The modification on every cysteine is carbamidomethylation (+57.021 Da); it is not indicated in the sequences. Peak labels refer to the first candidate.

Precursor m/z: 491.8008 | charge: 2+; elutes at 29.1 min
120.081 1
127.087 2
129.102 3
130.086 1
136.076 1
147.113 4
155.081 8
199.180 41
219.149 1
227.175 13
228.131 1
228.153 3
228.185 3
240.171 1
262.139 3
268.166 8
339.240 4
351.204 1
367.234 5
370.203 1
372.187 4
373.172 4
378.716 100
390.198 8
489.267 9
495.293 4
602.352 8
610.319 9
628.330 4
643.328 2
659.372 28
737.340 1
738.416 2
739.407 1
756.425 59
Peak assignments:
y1: 147.11
y2: 262.14
y3: 390.20
y4: 489.27
y5: 602.35
y6: 659.37
y7: 756.43
y7 2+: 378.72
b2: 227.18
y1-H2O: 129.10
y1-NH3: 130.09
y3-H2O: 372.19
y3-NH3: 373.17
y7-H2O: 738.42
y7-NH3 2+: 370.20
a2: 199.18
int(PG-CO): 127.09
int(PG): 155.08
int(LPG): 268.17
int(PGLV): 367.23
int(PGLVQ): 495.29
int(PGLVQD): 610.32
Sequence: ILPGLVQDK, 99%
PTMs: none
Molecular formula: C45H79N11O13
Calculated monoisotopic mass: 981.5859 Da
Error: +1.2 ppm
Bond coverage: 7 of 8
Precursor neutral mass: 981.587 Da

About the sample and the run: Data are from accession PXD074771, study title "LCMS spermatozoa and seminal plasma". Sample source (organism): Equus caballus. Recorded for this sample: material: spermatozoa (semen pellet). For digestion, trypsin was used. These are HCD spectra acquired on Q Exactive HF.